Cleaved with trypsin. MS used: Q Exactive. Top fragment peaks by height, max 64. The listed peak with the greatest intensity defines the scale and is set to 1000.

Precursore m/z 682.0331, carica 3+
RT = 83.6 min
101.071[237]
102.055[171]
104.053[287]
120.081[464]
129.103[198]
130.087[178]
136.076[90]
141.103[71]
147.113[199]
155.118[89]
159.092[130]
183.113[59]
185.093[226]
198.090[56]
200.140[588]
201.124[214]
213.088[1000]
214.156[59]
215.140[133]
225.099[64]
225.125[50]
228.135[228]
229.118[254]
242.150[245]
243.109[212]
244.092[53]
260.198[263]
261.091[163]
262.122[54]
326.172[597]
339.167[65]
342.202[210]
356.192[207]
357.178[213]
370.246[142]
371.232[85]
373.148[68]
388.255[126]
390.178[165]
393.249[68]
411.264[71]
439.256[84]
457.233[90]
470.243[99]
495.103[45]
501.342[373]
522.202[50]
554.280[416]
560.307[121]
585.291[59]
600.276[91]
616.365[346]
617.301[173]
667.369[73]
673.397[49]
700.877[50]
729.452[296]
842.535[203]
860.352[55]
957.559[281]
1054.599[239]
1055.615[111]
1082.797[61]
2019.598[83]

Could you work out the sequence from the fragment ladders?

The precursor m/z of 682.0331 at charge 3+ translates to a neutral mass of 2043.077 Da.

y series (read from the C-terminus; start 19.018, water plus a proton):
y1 147.113: +128.095 = K
y2 260.198: +113.085 = L/I
y3 388.255: +128.057 = Q
y4 501.342: +113.087 = L/I
y5 616.365: +115.023 = D
y6 729.452: +113.087 = L/I
y7 842.535: +113.083 = L/I
y8 957.559: +115.024 = D
y9 1054.599: +97.040 = P
What is left from the last y ion to MH+: 989.49 = an open gap

b-ion ladder, read starting at the N-terminus, from a single proton (1.007):
b2 228.135: +227.128 = perhaps A + R, or L/I + N, or Q + V (order unknown)
b3 356.192: +128.057 = Q
b4 470.243: +114.051 = N
b5 617.301: +147.058 = F

Given the precursor mass, the b ion at 617.301 and the y ion at 1054.599 break bonds that are 373.19 apart: an open gap

Sequence with mass gaps: (227.128 Da)QNF(373.19 Da)PDLLDLQLK. Leu and Ile weigh the same, so both are written L.

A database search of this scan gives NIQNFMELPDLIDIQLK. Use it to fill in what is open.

227.128: NI, 227.127 by calculation
373.19: MEL, 373.167 by calculation
Its calculated mass is 2043.071 Da, and the precursor gives 2043.077.

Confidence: 99%
Assigned peaks:
m/z 213.088: internal PD
m/z 326.172: internal LPD
m/z 200.140: a2
m/z 120.081: imm(F)
m/z 554.280: internal PDLID
m/z 501.342: y4
m/z 616.365: y5
m/z 729.452: y6
m/z 104.053: imm(M)
m/z 957.559: y8
m/z 260.198: y2
m/z 229.118: internal DL
m/z 242.150: internal IQ
m/z 1054.599: y9
m/z 101.071: imm(Q)
m/z 228.135: b2
m/z 185.093: internal PD-CO
m/z 201.124: internal DL-CO
m/z 357.178: internal DIQ
m/z 243.109: internal QN
m/z 342.202: internal DLI
m/z 356.192: b3
m/z 842.535: y7
m/z 147.113: y1
m/z 129.103: y1-H2O
m/z 130.087: y1-NH3
m/z 617.301: b5
m/z 102.055: imm(E)
m/z 390.178: internal QNF
m/z 261.091: internal ME
m/z 370.246: y3-H2O
m/z 388.255: y3
m/z 470.243: b4
m/z 600.276: b5-NH3
m/z 371.232: y3-NH3
m/z 439.256: internal LPDL
m/z 667.369: internal PDLIDI
m/z 339.167: b3-NH3
m/z 214.156: internal IQ-CO
m/z 860.352: b7-NH3
m/z 522.202: internal NFME